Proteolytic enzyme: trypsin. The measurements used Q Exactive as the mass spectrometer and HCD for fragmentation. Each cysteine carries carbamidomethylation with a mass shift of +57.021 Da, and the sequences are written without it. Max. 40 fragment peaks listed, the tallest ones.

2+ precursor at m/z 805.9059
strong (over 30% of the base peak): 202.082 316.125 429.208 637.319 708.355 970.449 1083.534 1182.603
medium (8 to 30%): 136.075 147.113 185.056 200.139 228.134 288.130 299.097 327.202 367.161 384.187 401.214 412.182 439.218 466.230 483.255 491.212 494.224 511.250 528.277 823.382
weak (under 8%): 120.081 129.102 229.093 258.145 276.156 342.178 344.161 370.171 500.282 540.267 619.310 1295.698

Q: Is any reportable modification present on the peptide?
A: No modification to report.

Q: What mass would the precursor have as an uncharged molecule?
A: 1609.797 Da, i.e. (m/z − 1.00728) × 2.

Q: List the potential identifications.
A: SNNLVLFDAPTYEK, confident

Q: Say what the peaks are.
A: y1 +K (147.113) | y2 +E (276.156) | y3 +Y (439.218) | y4 +T (540.267) | y5 +P (637.319) | y6 +A (708.355) | y7 +D (823.382) | y8 +F (970.449) | y9 +L (1083.534) | y10 +V (1182.603) | y11 +L (1295.698) | b2 +SN (202.082) | b3 +N (316.125) | b4 +L (429.208) | b5 +V (528.277) | y1-H2O (129.102) | y2-H2O (258.145) | y5-H2O (619.310) | b2-NH3 (185.056) | b3-NH3 (299.097) | b4-NH3 (412.182) | b5-NH3 (511.250) | a3 (288.130) | a4 (401.214) | a5 (500.282) | internal NL-CO (200.139) | internal NL (228.134) | internal NN (229.093) | internal NLV (327.202) | internal NNL (342.178) | internal PTYE (491.212) | F immonium (120.081) | Y immonium (136.075)